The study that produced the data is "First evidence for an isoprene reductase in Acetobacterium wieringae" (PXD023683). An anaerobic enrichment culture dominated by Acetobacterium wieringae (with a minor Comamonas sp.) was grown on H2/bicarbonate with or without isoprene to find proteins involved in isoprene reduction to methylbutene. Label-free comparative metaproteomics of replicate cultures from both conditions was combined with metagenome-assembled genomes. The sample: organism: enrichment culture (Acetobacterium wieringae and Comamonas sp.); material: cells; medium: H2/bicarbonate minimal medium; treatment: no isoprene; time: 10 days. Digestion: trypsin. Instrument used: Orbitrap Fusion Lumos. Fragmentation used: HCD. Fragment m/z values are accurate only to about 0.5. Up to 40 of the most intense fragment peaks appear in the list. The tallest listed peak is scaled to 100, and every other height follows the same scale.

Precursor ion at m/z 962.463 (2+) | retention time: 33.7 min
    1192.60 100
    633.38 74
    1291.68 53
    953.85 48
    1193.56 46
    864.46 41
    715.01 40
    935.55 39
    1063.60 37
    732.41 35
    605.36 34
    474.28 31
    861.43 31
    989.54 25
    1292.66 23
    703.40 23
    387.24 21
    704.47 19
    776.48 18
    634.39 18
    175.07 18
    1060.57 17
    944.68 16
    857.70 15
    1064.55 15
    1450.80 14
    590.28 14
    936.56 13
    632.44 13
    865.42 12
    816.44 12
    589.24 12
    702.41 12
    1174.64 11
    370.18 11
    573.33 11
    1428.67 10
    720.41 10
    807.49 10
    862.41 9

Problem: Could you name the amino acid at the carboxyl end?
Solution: Arginine, symbol R.

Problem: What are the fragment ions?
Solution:
y1 175.07
y3-NH3 370.18
y3 387.24
y4 474.28
y5 573.33
a6 605.36
b6 633.38
b6 iso1 634.39
y6-H2O 702.41
y6-NH3 703.40
y13++ 715.01
y6 720.41
b7 732.41
y7 807.49
y16++ 857.70
b8 861.43
b8 iso1 862.41
y8 864.46
y8 iso1 865.42
y9 935.55
y9 iso1 936.56
parent-H2O++ 953.85
b9 989.54
b10 1060.57
y10 1063.60
y10 iso1 1064.55
y11-H2O 1174.64
y11 1192.60
y11 iso1 1193.56
y12 1291.68
y12 iso1 1292.66
y13 1428.67
b14 1450.80

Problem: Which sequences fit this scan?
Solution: [Gln->pyro-Glu]-QVLGDHVEQAGSFVSPDR (very strong)

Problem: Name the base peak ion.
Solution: The peak at m/z 1192.60 is y11: the last 11 residues (EQAGSFVSPDR), charge 1+.

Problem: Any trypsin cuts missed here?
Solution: None present.